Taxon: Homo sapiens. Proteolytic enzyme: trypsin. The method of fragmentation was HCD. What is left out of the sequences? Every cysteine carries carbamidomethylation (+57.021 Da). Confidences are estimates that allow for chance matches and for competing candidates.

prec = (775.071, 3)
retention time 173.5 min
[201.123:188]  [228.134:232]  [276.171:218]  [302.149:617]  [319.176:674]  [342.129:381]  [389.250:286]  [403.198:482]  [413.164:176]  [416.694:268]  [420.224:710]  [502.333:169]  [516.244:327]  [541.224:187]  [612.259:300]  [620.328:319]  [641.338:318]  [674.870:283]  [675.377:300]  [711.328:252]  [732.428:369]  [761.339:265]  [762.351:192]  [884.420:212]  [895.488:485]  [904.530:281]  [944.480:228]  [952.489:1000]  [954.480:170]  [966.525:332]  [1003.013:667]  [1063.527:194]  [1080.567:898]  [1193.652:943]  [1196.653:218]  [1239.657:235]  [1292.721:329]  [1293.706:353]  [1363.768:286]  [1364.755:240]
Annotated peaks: 389.250 = y3 | 502.333 = y4 | 732.428 = y6 | 895.488 = y7 | 966.525 = y8 | 1080.567 = y9 | 1193.652 = y10 | 1292.721 = y11 | 1363.768 = y12 | 952.489 = y17^2+ | 1003.013 = y18^2+ | 319.176 = b2 | 420.224 = b3 | 761.339 = b6 | 416.694 = b7^2+ | 516.244 = b9^2+ | 302.149 = b2-17 | 403.198 = b3-17 | 228.134 = IN internal | 342.129 = PED internal | 413.164 = PEDA internal | 541.224 = PEDAQ internal | 612.259 = PEDAQA internal
Match: [Carbamyl]-FKTPEDAQAVINAYTEINKK (0.99)
PTMs: carbamylation on the N-terminus
Calculated monoisotopic mass: 2322.1856 Da
Explained intensity: 71%
From protein: La-related protein 7 (LARP7, Q4G0J3)
Residues: 497-516
Order not shown by the fragments: F1-K2, P4-D6, T15-E16, N18-K20